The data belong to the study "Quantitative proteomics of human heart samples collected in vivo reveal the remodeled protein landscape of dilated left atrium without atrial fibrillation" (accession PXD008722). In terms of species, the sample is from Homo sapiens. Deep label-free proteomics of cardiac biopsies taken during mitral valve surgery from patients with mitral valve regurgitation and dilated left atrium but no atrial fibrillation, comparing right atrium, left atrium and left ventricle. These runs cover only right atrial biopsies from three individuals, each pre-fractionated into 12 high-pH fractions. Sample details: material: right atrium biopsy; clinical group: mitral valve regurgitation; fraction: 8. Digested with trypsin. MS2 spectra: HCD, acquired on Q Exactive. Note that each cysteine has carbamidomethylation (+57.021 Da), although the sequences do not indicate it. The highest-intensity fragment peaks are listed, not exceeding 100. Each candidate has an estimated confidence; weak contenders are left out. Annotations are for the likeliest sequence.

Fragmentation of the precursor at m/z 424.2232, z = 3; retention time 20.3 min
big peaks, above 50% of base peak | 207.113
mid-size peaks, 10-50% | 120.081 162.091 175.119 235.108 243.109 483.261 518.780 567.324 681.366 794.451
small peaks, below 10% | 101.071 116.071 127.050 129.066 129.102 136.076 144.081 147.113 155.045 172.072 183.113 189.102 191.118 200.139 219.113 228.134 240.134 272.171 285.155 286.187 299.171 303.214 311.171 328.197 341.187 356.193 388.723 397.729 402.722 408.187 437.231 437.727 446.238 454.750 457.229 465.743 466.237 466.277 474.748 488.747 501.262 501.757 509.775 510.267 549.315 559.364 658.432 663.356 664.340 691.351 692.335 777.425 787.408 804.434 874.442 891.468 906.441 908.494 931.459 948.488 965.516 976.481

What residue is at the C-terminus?
Arginine [R].

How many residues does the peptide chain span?
Number of residues: 11.

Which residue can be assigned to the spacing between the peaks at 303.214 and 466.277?
The gap is 163.063, which matches tyrosine (Y), residue mass 163.063.

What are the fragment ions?
| m/z | ion |
|---|---|
| 101.07 | internal AG-CO |
| 120.08 | Imm-F |
| 129.07 | internal AG |
| 136.08 | Imm-Y |
| 172.07 | internal GN |
| 175.12 | y1 |
| 191.12 | internal FA-CO |
| 200.14 | internal NL-CO |
| 207.11 | a2 |
| 219.11 | internal FA |
| 228.13 | internal NL |
| 235.11 | b2 |
| 243.11 | internal AGN |
| 285.16 | internal GNL |
| 286.19 | y2-NH3 |
| 303.21 | y2 |
| 341.19 | y5²⁺ |
| 356.19 | internal AGNL |
| 388.72 | y6-H2O²⁺ |
| 397.73 | y6²⁺ |
| 446.24 | y7-NH3²⁺ |
| 454.75 | y7²⁺ |
| 466.28 | y3 |
| 474.75 | y8-NH3²⁺ |
| 483.26 | y8²⁺ |
| 509.78 | y9-H2O²⁺ |
| 510.27 | y9-NH3²⁺ |
| 518.78 | y9²⁺ |
| 549.32 | y4-H2O |
| 567.32 | y4 |
| 663.36 | y5-H2O |
| 664.34 | y5-NH3 |
| 681.37 | y5 |
| 777.43 | y6-NH3 |
| 794.45 | y6 |
| 891.47 | y7-NH3 |
| 908.49 | y7 |
| 948.49 | y8-NH3 |
| 965.52 | y8 |

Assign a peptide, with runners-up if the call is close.
SFAGNLNTYKR (99%)

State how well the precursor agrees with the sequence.
Error +0.9 ppm vs. calculated m/z 424.2228.

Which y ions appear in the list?
y1, y2, y3, y4, y5, y6, y7, y8 and y9.